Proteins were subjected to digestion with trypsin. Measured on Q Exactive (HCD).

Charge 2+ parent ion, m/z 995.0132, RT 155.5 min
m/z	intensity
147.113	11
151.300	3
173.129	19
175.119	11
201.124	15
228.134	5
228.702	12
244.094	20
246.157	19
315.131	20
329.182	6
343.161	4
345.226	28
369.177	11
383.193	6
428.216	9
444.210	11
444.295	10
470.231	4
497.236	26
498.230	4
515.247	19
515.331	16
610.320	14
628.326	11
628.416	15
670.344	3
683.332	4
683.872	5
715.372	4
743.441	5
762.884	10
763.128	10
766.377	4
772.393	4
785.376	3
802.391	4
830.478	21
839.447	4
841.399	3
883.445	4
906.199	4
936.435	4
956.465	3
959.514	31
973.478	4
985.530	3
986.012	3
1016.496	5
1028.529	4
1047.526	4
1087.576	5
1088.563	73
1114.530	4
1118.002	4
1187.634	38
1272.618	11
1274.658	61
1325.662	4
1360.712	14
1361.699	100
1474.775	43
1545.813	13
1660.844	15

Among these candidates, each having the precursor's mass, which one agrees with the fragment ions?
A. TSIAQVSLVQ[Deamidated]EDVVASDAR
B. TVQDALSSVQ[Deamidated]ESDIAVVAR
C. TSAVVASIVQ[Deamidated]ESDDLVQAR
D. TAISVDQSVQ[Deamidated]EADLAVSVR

B.

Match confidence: confident
What each peak is: 173.129 a2, 175.119 y1, 201.124 b2, 228.134 VQ internal, 244.094 QD internal, 246.157 y2, 315.131 QDA internal, 329.182 b3, 343.161 VQD internal, 345.226 y3, 428.216 QDAL internal, 444.210 b4, 444.295 y4, 497.236 b5-H2O, 515.247 b5, 515.331 y5, 610.320 b6-H2O, 628.326 b6, 628.416 y6, 715.372 b7, 743.441 y7, 785.376 b8-NH3, 802.391 b8, 830.478 y8, 883.445 b9-H2O, 959.514 y9, 986.012 precursor-H2O^2+, 1088.563 y10, 1187.634 y11, 1274.658 y12, 1361.699 y13, 1474.775 y14, 1545.813 y15, 1660.844 y16